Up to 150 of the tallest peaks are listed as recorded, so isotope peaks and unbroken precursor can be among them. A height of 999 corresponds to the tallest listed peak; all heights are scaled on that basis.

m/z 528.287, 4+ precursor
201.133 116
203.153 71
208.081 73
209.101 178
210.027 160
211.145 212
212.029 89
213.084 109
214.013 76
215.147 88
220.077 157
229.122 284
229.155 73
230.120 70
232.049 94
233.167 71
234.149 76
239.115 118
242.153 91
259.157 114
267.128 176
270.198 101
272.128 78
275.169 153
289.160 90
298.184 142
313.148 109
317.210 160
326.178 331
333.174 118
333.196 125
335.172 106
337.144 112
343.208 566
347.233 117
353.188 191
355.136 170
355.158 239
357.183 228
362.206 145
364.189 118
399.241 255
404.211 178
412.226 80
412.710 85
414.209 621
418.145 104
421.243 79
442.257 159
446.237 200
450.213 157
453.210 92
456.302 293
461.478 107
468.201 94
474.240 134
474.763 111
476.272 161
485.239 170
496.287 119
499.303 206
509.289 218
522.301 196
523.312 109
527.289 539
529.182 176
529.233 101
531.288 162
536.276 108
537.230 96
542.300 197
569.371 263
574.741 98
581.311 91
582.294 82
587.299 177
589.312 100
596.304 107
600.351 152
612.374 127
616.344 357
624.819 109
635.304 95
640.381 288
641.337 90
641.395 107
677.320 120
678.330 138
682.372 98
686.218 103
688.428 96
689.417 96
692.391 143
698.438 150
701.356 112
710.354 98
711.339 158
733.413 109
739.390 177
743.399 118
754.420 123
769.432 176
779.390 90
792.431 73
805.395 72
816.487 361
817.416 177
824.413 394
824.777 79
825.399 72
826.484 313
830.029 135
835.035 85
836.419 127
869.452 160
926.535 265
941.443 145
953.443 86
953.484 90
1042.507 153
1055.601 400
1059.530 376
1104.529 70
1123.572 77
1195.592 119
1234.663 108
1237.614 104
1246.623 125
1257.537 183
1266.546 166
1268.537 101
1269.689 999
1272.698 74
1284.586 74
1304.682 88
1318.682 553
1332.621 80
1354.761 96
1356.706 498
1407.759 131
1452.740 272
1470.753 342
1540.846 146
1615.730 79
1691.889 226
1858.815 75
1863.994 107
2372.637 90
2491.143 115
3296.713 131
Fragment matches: 333.174 y3 +GEK | 817.416 y7 | 1059.530 y9 +IE | 1269.689 y11 +PL | 1356.706 y12 +S | 1470.753 y13 +N | 792.431 y14^2 +L | 414.209 b3 +RQE | 640.381 b5 +LL | 754.420 b6 +N | 1042.507 y9-NH3 | 1452.740 y13-H2O | 509.289 b4-H2O | 824.413 b7-NH3 | 412.226 b7-H2O^2 | 412.710 b7-NH3^2
Putative peptide: RQELLNSPLIEDRNVGEK (fairly confident)
Elemental formula: C89H152N28O31; Intensity explained: 20%; Bond coverage: 8 of 17; Source protein: DNA-directed RNA polymerase, mitochondrial (RPO41, P13433); Neutral mass: 2109.119 Da; Order not shown by the fragments: R1-E3, P8-L9, I10-E11, D12-V15, G16-K18

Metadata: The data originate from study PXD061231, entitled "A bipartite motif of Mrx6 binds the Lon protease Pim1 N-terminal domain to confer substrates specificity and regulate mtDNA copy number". The biological material was derived from Saccharomyces cerevisiae. For digestion, trypsin was used. Run on impact II. Peaks come from MaxQuant's processed lists, in which most multiply charged fragments are given as 1+.